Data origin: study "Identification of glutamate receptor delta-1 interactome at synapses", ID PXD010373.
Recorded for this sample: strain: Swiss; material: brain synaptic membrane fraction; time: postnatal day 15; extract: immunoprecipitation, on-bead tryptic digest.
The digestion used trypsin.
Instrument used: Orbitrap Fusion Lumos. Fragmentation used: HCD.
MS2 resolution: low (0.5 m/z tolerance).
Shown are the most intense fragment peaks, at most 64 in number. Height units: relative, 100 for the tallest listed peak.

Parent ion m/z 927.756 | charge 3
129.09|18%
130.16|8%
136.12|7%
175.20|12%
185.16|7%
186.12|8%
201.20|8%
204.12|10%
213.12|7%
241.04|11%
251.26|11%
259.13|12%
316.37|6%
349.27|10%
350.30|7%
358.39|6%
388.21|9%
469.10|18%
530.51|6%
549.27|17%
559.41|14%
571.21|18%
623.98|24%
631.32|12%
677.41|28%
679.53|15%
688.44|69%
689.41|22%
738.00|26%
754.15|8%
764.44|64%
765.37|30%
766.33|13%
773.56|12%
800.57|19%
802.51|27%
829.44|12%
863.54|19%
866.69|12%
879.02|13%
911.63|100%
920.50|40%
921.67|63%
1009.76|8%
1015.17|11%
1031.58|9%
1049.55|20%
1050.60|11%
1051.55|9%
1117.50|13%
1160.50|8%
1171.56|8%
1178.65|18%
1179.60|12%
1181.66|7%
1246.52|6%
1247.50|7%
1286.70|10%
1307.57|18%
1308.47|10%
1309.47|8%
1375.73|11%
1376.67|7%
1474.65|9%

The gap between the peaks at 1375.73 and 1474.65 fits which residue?
Observed difference: 98.92. Matching residue: valine (V). Residue mass: 99.07.

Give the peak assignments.
175.20: y1, 251.26: b2, 349.27: y3, 549.27: y5, 559.41: b10++, 623.98: b11++, 677.41: y7, 688.44: b12++, 738.00: b13++, 764.44: y8, 765.37: y8 isotope, 802.51: b14++, 863.54: y9, 920.50: y10, 921.67: p-H2O+++, 1009.76: b18++, 1031.58: y11-H2O, 1049.55: y11, 1050.60: y11 isotope, 1117.50: b10, 1178.65: y12, 1179.60: y12 isotope, 1246.52: b11, 1307.57: y13, 1308.47: y13 isotope, 1375.73: b12, 1376.67: b12 isotope, 1474.65: b13

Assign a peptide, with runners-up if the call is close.
LHVAHGEDEEEEVEEEGVSGASLSSR [high, 99%]